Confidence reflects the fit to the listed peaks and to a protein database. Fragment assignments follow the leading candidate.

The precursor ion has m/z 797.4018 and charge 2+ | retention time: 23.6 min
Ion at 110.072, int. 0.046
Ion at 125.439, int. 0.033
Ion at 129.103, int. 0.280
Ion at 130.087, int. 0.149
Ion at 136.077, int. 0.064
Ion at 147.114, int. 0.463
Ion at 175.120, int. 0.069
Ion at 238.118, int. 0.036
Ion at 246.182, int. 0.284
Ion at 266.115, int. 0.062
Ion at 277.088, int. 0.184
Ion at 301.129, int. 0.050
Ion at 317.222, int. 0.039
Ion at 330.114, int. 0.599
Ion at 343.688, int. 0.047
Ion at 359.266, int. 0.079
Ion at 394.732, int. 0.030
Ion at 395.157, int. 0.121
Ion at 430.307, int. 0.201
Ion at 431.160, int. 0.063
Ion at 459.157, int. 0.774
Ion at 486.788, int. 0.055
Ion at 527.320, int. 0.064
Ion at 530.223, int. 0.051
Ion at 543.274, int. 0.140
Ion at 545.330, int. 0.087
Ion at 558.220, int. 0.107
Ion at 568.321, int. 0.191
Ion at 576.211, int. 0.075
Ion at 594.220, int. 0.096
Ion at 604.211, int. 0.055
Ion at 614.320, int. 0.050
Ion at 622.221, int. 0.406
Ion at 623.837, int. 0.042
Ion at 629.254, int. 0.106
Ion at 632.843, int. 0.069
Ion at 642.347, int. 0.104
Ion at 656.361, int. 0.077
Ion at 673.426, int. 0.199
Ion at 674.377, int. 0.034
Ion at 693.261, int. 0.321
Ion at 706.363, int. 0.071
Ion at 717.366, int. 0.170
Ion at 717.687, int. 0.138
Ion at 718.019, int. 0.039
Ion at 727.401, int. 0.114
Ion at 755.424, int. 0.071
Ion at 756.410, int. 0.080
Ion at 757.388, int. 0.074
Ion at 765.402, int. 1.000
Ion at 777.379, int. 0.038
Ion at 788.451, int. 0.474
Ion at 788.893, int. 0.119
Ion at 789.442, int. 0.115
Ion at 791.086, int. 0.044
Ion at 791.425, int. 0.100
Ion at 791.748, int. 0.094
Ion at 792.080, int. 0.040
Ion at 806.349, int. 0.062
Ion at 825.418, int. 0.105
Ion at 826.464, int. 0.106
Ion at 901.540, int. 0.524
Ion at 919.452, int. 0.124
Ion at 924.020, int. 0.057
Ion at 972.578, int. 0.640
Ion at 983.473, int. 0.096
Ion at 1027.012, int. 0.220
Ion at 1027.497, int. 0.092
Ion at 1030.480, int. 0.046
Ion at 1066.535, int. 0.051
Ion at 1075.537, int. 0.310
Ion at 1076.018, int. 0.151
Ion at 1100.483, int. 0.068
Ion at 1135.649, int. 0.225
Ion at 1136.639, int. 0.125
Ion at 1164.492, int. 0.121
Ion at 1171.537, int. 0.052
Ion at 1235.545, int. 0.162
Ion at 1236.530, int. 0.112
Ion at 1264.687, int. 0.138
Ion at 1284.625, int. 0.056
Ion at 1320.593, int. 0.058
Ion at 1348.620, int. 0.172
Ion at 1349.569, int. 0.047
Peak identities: 147.114 = y1 | 246.182 = y2 | 359.266 = y3 | 430.307 = y4 | 545.330 = y5 | 673.426 = y6 | 788.451 = y7 | 394.732 = y7++ | 901.540 = y8 | 972.578 = y9 | 486.788 = y9++ | 1135.649 = y10 | 568.321 = y10++ | 1264.687 = y11 | 632.843 = y11++ | 706.363 = y12++ | 330.114 = b3 | 459.157 = b4 | 622.221 = b5 | 693.261 = b6 | 806.349 = b7 | 1164.492 = b10 | 1235.545 = b11 | 1348.620 = b12 | 129.103 = y1-H2O | 130.087 = y1-NH3 | 527.320 = y5-H2O | 623.837 = y11-H2O++ | 266.115 = b3-CH4SO | 395.157 = b4-CH4SO | 558.220 = b5-CH4SO | 604.211 = b5-H2O | 1171.537 = b11-CH4SO | 1284.625 = b12-CH4SO | 431.160 = a4 | 765.402 = prec-CH4SO++ | 788.893 = prec-NH3++ | 277.088 = internal-M[Oxidation]E | 136.077 = Y immonium
Hits:
#1 [Gln->pyro-Glu]-QAM[Oxidation]EYAIDKDALVK 99%
Mods: cyclisation to pyroglutamate on the N-terminus and oxidation on M3
Precursor mass error: +8.4 ppm
Matched intensity: 69%
Bond coverage: 12 of 13
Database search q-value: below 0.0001
Protein match: Heme-binding protein A (DEACI_2838, A0A8S0Y3K4)
Protein's organism: Acididesulfobacillus acetoxydans
Neutral mass: 1592.789 Da
Residues whose order the peaks leave open: Q1-A2

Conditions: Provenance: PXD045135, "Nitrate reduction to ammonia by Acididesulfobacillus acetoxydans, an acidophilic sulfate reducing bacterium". organism=Acididesulfobacillus acetoxydans. Sample details: strain: DSM 29876; material: cells; medium: anoxic basal medium with glycerol and yeast extract; time: mid-exponential phase; treatment: nitrate as electron acceptor (20 mM nitrate). Proteins were proteolysed with trypsin. Instrument: Orbitrap Exploris 480 (fragmentation by HCD).